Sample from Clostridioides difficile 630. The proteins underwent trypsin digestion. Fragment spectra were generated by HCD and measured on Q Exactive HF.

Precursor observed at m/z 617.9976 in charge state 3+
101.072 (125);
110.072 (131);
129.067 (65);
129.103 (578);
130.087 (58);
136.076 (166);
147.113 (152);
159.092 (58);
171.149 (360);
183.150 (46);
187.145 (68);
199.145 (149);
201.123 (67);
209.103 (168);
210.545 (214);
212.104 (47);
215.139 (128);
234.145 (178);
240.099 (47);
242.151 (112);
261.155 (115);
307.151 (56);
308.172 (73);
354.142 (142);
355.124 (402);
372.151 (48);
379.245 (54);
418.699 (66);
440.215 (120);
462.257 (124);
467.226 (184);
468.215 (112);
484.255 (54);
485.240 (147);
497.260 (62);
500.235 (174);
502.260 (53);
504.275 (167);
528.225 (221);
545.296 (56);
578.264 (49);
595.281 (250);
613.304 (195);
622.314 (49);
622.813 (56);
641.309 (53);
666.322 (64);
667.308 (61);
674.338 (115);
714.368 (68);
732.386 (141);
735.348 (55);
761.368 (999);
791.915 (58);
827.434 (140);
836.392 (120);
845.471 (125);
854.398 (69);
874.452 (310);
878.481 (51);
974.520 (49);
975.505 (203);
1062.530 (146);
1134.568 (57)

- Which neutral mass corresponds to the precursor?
  The m/z less the proton mass (1.00728), all multiplied by 3, is 1850.971 Da.

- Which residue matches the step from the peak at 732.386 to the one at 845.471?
  A gap of 113.085 fits leucine or isoleucine (L/I), residue mass 113.084.

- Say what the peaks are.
  immonium H: 110.072
y1-H2O: 129.103
y1-NH3: 130.087
y1: 147.113
a2: 171.149
b2: 199.145
y2: 261.155
y4: 504.275
y6-H2O: 714.368
y6: 732.386
y13²⁺: 791.915
y14²⁺: 827.434
y7: 845.471
b8: 878.481
y8: 974.520

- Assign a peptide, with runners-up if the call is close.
  * VVAHVDEKELLN(+0.98)DKNK (0.95)

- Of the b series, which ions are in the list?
  b2 and b8.

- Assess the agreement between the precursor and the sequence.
  Since the calculated m/z is 617.9985, the error works out to -1.5 ppm.